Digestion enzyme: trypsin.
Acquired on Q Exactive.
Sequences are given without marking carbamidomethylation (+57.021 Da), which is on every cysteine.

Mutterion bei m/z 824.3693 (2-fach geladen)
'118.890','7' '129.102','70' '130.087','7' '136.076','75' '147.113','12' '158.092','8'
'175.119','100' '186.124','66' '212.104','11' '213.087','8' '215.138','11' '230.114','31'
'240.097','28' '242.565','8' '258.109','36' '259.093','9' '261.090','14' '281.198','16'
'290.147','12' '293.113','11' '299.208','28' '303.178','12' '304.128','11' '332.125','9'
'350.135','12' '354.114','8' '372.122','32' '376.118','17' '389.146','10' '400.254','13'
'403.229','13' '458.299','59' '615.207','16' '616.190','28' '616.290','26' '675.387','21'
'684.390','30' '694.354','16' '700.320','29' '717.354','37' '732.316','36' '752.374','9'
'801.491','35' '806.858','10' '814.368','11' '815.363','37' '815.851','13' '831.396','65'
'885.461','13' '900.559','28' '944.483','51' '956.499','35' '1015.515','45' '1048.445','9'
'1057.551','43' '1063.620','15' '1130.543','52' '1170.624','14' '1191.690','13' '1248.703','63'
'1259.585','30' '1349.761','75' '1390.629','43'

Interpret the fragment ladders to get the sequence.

At charge 2+, a precursor m/z of 824.3693 gives a neutral mass of 1646.724 Da.

The y ions, taken from the C-terminus, build up from water plus a proton (19.018):
y1 175.119: +156.101 = R
y2 290.147: +115.028 = D
y3 403.229: +113.082 = L/I
y? 717.354: +314.125 = tentatively Q + W, order unknown
y? 831.396: +114.042 = N
y? 944.483: +113.087 = L/I
y? 1015.515: +71.032 = A
y? 1130.543: +115.028 = D
y? 1259.585: +129.042 = E
y? 1390.629: +131.044 = M
What is left from the last y ion to MH+: 257.10 = tentatively A + W, or C(+57.02) + P, or E + Q, order unknown

b series, N-terminal end first, starting from the mass of a proton (1.007):
b2 258.109: +257.102 = tentatively A + W, or C(+57.02) + P, or E + Q, order unknown
b3 389.146: +131.037 = M

Result: (257.102 Da)MEDALN(314.125 Da)LDR, incomplete where a mass is shown. Read L as L or I.

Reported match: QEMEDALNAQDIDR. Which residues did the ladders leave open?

QE accounts for the 257.102 gap (calc. 257.101).
AQD accounts for the 314.125 gap (calc. 314.123).
Peptide mass: 1646.721 Da (calculated).

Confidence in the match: 99%
Peaks accounted for:
y1 175.12
y7 831.40
y10 1130.54
y8 944.48
y9 1015.52
y12 1390.63
y6 717.35
p-H2O(2+) 815.36
b2 258.11
b3-NH3 372.12
a2 230.11
y11 1259.59
y6-NH3 700.32
b2-H2O 240.10
b5-NH3 616.19
int. MED 376.12
b5-H2O 615.21
int. EM 261.09
p-NH3(2+) 815.85
y3 403.23
y2 290.15
y7-NH3 814.37
b3 389.15
y1-NH3 158.09
Another precursor seems to contribute: EGYELTASNPEPITK [z=2] - y1 147.11, b3 350.14, y4 458.30, y6 684.39, y9 956.50, y10 1057.55